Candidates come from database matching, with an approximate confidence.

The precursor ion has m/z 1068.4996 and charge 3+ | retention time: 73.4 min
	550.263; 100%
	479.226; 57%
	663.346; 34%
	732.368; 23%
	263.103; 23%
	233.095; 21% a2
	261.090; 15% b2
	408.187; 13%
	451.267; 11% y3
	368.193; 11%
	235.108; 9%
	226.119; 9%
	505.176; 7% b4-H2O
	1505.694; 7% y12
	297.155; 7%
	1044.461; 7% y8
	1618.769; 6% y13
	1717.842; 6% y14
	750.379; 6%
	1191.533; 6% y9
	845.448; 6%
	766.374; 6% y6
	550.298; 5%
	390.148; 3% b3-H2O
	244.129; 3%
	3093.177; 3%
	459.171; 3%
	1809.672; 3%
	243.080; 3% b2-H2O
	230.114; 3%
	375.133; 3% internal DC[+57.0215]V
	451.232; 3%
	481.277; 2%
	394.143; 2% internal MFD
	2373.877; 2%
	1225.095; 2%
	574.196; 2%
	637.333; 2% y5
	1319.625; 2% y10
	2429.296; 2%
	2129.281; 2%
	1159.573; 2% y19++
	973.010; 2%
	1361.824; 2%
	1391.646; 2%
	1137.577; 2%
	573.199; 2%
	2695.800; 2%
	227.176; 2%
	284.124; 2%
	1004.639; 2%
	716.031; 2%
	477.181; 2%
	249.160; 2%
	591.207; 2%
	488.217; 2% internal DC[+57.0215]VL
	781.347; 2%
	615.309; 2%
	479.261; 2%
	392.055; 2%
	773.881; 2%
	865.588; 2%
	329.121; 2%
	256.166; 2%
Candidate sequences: {"EMFDFSEDC[+57.0215]VLLVLADKFYDEADYIR": "90%"}
Mods: carbamidomethylation on C9 | Elemental formula: C145H211N31O47S2 | Error: +7.9 ppm | Matched intensity: 23% | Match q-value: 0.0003 | Residues the ladder does not order: E1-M2, F3-E7, D8-L12, A15-D16, Y19-D20, A22-D23, Y24-R26

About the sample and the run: This sample is of Vibrio anguillarum origin. The proteins underwent trypsin digestion. Tandem mass spectra were obtained on Q Exactive by means of HCD fragmentation.